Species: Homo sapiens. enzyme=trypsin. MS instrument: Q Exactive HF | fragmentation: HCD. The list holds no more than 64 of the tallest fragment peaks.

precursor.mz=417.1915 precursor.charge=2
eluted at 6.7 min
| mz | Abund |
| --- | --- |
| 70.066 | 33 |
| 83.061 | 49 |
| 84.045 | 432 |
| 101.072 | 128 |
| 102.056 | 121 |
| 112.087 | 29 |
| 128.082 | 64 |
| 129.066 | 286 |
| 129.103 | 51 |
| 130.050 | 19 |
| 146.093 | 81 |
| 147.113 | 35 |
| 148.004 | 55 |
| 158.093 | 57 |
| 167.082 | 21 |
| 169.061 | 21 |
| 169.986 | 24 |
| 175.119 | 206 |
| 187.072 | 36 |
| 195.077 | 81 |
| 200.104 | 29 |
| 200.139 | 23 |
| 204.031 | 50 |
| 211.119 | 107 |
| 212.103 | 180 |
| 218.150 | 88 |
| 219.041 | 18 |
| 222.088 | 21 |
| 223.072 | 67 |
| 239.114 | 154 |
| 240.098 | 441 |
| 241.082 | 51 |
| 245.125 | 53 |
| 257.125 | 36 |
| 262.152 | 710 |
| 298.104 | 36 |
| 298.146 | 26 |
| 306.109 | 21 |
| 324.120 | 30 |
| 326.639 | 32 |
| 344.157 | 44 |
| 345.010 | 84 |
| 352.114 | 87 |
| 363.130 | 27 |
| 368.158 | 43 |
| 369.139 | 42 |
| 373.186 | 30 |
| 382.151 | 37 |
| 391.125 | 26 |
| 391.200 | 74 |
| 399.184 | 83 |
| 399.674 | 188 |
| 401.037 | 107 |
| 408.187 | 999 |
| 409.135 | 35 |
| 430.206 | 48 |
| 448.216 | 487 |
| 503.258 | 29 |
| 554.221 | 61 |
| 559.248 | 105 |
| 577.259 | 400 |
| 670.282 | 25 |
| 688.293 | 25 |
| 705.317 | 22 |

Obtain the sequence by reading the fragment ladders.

Since the precursor at m/z 417.1915 has charge 2+, its neutral mass is 832.368 Da.

y ladder as read from the C-terminus, with water plus a proton (19.018) as the base:
y1 175.119: +156.101 = R
y2 262.152: +87.033 = S
y? 448.216: +186.064 = a gap that could be W, or A + D, or E + G
y? 577.259: +129.043 = E
y? 705.317: +128.058 = Q
Beyond the last y ion, up to the whole peptide (MH+): 128.06 = Q

These singly charged ions give only part of the sequence: QQE(186.064 Da)SR.

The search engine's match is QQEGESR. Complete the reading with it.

The gap of 186.064 is GE, calculated 186.064.
The peptide's calculated mass is 832.368 Da.

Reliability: 0.99
Annotated peaks:
175.12	y(1)
262.15	y(2)
448.22	y(4)
577.26	y(5)
705.32	y(6)
257.13	b(2)
158.09	y(1)-NH3
245.13	y(2)-NH3
373.19	y(3)-H2O
430.21	y(4)-H2O
559.25	y(5)-H2O
688.29	y(6)-NH3
344.16	y(6)-H2O++
239.11	b(2)-H2O
240.10	b(2)-NH3
368.16	b(3)-H2O
369.14	b(3)-NH3
554.22	b(5)-H2O
101.07	a(1)
408.19	parent-H2O++
169.06	internal EG-H2O
187.07	internal EG
84.05	imm E-H2O
102.06	imm E
112.09	imm R-NH3